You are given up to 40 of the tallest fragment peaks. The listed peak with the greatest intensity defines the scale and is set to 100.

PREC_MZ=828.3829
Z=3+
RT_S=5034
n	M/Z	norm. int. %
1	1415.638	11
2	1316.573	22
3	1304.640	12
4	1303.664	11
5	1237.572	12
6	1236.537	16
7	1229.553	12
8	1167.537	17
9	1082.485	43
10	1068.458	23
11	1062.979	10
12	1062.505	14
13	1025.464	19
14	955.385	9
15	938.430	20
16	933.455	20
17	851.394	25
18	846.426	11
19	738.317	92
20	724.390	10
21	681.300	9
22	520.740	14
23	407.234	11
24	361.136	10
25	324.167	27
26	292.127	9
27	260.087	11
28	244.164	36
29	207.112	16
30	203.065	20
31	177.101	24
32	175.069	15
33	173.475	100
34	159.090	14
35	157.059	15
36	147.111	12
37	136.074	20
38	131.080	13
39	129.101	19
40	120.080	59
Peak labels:
  147.11 y1
  244.16 y2
  407.23 y3
  681.30 y5
  738.32 y6
  851.39 y7
  938.43 y8
  1025.46 y9
  1082.49 y10
  1229.55 y11
  1316.57 y12
  1415.64 y13
  203.07 b2
  260.09 b3
  361.14 b4
  955.39 b9
  1068.46 b10
  1167.54 b11
  129.10 y1-H2O
  1236.54 b12-H2O
  175.07 a2
  292.13 internal-SFG
  120.08 imm(F)
  136.07 imm(Y)
  159.09 imm(W)
Best hit: SDGTWDVHGIVSFGSSLGC(+57.02)NYPK (confidence 99%)
Calculated monoisotopic mass: 2482.1223 Da | Matched intensity: 64% | Bond coverage: 16 of 22 | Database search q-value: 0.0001 | Protein match: pancreatic elastase II (ROHU_014834, A0A498NSI9) | Position in protein: 222-244 | Taxon: Labeo rohita | Neutral mass: 2482.127 Da | Residues the ladder does not order: S1-D2, W5-G9, C19-N20

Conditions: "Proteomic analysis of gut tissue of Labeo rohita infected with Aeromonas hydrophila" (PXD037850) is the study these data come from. Species sampled: Labeo rohita. Conditions of this sample: material: intestine tissue; treatment: vehicle (PBS injection); time: 48 hours post infection. The protease used was trypsin. Fragmentation: HCD; instrument: Orbitrap Fusion.